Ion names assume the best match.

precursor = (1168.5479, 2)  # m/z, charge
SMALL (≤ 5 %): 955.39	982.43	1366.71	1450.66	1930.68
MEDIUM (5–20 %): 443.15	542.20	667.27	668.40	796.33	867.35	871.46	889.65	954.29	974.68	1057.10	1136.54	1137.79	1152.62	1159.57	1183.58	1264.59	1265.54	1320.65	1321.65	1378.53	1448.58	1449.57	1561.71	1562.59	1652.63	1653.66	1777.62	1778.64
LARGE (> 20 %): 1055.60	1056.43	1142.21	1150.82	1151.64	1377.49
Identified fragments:
y20++	1056.43
y13+	1377.49
y10+	1055.60
y13+ isotope	1378.53
y19++	974.68
y14+	1448.58
y6+	667.27
y9+	954.29
b5-NH3+	542.20
b11-NH3+	1136.54
y11+	1183.58
y17++	889.65
y14+ isotope	1449.57
precursor-H2O++	1159.57
y12+	1320.65
b16-NH3+	1652.63
y15+	1561.71
b16-NH3+ isotope	1653.66
y17+	1777.62
y17+ isotope	1778.64
b8-NH3+	871.46
b12-NH3+	1264.59
y15+ isotope	1562.59
b4-NH3+	443.15
y7+	796.33
y8+	867.35
y12+ isotope	1321.65
b12-NH3+ isotope	1265.54
y6+ isotope	668.40
y19-NH3+	1930.68
y9+ isotope	955.39
Interpretation: QPYAVSELAGHQTSAESW[+3.9949]GTGR
Estimated confidence: moderate
Not ruled out: none in contention
Observed mass: 2335.081 Da

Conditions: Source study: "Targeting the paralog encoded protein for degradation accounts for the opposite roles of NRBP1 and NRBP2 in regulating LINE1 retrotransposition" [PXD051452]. The sample was taken from Homo sapiens. Sample conditions: strain: MCF-7; material: cells; extract: immunoprecipitate, in-gel trypsin digest. The digest was prepared with trypsin. Fragment tolerance: 0.5 m/z.